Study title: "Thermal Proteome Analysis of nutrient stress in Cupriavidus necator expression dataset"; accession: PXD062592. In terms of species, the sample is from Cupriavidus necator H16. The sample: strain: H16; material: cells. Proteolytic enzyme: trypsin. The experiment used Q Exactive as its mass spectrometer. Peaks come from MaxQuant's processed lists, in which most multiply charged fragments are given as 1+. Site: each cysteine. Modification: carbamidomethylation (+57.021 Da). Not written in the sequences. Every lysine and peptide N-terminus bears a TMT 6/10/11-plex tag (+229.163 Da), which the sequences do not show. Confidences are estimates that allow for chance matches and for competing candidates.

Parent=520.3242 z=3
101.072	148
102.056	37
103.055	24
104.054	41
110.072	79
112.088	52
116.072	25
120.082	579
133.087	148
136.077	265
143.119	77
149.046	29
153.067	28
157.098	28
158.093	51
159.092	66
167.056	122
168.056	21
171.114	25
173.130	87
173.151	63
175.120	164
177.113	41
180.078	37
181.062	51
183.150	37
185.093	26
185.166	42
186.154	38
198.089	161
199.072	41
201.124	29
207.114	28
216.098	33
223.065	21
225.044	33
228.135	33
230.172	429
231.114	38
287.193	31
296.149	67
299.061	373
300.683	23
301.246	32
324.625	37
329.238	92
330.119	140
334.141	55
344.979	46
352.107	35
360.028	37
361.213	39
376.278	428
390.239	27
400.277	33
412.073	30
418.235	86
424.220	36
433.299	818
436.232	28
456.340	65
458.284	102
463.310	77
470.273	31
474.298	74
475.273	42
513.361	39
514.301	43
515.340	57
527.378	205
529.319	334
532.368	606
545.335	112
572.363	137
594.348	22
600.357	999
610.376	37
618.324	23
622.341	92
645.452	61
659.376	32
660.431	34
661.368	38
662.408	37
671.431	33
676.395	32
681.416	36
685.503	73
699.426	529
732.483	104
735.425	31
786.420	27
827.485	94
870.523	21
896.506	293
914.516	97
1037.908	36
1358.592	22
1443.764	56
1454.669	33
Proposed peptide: VEAAVQSLVGK
Confidence: 0.99
Modified residues: only the fixed ones | Chemical formula: C64[13C]8H125N15[15N]2O20 | Precursor error: +0.8 ppm | Intensity explained: 56% | Cleavages seen: 10 of 10 | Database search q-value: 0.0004 | Protein: Arginine--tRNA ligase (argS, Q0KFB0) | Organism: Cupriavidus necator | Order not shown by the fragments: none
Annotated peaks: 101.072 [immonium Q]; 102.056 [immonium E]; 143.119 [internal-AV-CO]; 157.098 [internal-VG]; 171.114 [internal-AV]; 173.130 [internal-SL-CO]; 198.089 [internal-QS-H2O]; 201.124 [internal-SL]; 216.098 [internal-QS]; 228.135 [internal-VQ]; 230.172 [whole tag]; 301.246 [a1]; 329.238 [b1]; 376.278 [y1]; 433.299 [y2]; 458.284 [b2]; 515.340 [y3-NH3]; 529.319 [b3]; 532.368 [y3]; 572.363 [a4]; 600.357 [b4]; 645.452 [y4]; 671.431 [a5]; 681.416 [b5-H2O]; 699.426 [b5]; 732.483 [y5]; 827.485 [b6]; 896.506 [b7-H2O]; 914.516 [b7]